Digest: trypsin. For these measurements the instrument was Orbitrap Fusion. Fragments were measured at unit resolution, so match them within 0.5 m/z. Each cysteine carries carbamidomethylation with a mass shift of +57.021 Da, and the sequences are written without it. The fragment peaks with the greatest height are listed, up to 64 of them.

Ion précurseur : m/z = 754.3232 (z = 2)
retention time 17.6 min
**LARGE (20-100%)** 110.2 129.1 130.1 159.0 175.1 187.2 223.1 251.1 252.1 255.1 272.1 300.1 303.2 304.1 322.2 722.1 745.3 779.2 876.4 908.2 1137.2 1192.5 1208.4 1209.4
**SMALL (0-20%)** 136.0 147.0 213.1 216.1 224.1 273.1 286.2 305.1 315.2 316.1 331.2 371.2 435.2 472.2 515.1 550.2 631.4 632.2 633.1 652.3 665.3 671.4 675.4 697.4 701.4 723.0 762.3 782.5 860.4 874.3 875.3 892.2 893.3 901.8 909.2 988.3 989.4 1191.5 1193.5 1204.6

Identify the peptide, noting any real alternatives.
WIANDENCGICR
Conf.: 0.99

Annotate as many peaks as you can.
y1 at 175.1, a2 at 272.1, b2 at 300.1, b3 at 371.2, y5 at 665.3, parent-H2O(2+) at 745.3, y6 at 779.2, y7 at 908.2, y7 M+1 at 909.2, y9 at 1137.2, y10 at 1208.4, y10 M+1 at 1209.4

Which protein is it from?
Anaphase-promoting complex subunit 11 (lmgA, Q7KA43, Drosophila melanogaster), residues 16 to 27.